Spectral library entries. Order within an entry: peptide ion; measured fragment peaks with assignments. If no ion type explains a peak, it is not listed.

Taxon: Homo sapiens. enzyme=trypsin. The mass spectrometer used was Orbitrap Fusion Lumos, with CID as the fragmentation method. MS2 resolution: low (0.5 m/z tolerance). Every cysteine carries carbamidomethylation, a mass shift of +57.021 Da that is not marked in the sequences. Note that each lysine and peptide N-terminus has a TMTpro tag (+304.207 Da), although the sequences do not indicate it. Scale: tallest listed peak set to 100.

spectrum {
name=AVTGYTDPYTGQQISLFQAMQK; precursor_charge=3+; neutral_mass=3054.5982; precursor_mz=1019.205
| m/z | intensidade | atribuição |
| ----- | ----- | ----- |
| 451.34 | 90 | y1 |
| 475.30 | 37 | b2 |
| 579.43 | 60 | y2 |
| 710.54 | 74 | y3 |
| 781.49 | 85 | y4 |
| 782.51 | 53 | y4 isotope |
| 897.51 | 38 | b6 |
| 900.50 | 77 | b14++ |
| 909.52 | 90 | y5 |
| 910.59 | 51 | y5 isotope |
| 1056.62 | 100 | y6 |
| 1057.62 | 83 | y6 isotope |
| 1173.60 | 46 | b19++ |
| 1256.68 | 42 | y8 |
| 1272.68 | 34 | b9 |
}
Assignment confidence: 0.99

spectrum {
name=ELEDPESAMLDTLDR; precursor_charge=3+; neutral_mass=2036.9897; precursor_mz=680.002
| m/z | intensidade | atribuição |
| ----- | ----- | ----- |
| 290.22 | 25 | y2 |
| 403.25 | 16 | y3 |
| 504.30 | 27 | y4 |
| 543.75 | 22 | b7-H2O++ |
| 552.77 | 23 | b7++ |
| 579.37 | 100 | b8-H2O++ |
| 588.34 | 59 | b8++ |
| 601.30 | 17 | y5-H2O |
| 619.27 | 80 | y5 |
| 620.35 | 39 | y5 isotope |
| 624.34 | 20 | y11++ |
| 654.30 | 76 | b9++ |
| 710.41 | 40 | b10++ |
| 714.44 | 24 | y6-H2O |
| 732.36 | 52 | y6 |
| 733.40 | 21 | y6 isotope |
| 791.44 | 35 | b4 |
| 863.52 | 43 | y7 |
| 865.90 | 25 | b13-H2O++ |
}
Assignment confidence: 0.99